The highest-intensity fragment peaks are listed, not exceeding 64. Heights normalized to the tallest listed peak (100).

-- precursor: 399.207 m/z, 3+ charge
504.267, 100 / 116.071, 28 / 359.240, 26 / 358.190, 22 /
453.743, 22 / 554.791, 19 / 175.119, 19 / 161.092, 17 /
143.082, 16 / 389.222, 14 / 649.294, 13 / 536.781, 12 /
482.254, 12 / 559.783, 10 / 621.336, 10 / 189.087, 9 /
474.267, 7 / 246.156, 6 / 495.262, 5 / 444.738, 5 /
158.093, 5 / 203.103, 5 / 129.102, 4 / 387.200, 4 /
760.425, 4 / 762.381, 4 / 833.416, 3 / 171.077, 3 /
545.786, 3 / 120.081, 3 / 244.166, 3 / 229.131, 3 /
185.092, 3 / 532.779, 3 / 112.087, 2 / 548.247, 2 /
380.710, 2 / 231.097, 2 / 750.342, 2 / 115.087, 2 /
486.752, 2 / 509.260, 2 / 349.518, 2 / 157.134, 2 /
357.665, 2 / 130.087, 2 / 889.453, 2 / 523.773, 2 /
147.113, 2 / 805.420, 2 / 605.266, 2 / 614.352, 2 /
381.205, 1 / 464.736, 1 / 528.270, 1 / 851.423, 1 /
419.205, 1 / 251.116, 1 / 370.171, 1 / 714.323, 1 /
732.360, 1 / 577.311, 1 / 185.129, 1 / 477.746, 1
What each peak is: 175.119 (y1) | 246.156 (y2) | 359.240 (y3) | 474.267 (y4) | 621.336 (y5) | 389.222 (y6^2) | 453.743 (y7^2) | 504.267 (y8^2) | 554.791 (y9^2) | 189.087 (b2) | 158.093 (y1-NH3) | 229.131 (y2-NH3) | 380.710 (y6-NH3^2) | 889.453 (y7-NH3) | 444.738 (y7-H2O^2) | 495.262 (y8-H2O^2) | 545.786 (y9-H2O^2) | 171.077 (b2-H2O) | 161.092 (a2) | 157.134 (internal-LA-CO) | 185.092 (internal-TT-H2O) | 185.129 (internal-LA) | 203.103 (internal-TT) | 231.097 (internal-TE) | 387.200 (internal-TER) | 419.205 (internal-RFD) | 548.247 (internal-ERFD) | 112.087 (imm. R-NH3) | 120.081 (imm. F)
Rank 1: STTERFDLAR
Estimated probability: 99%
Formula: C50H82N16O18 | Calculated mass: 1194.5993 Da | Explained intensity: 64% | Bonds covered: 9 of 9 | Measured neutral mass: 1194.599 Da

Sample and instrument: The sample: run type: standard. Fragmentation type: HCD. Sample: chemically synthesised peptides.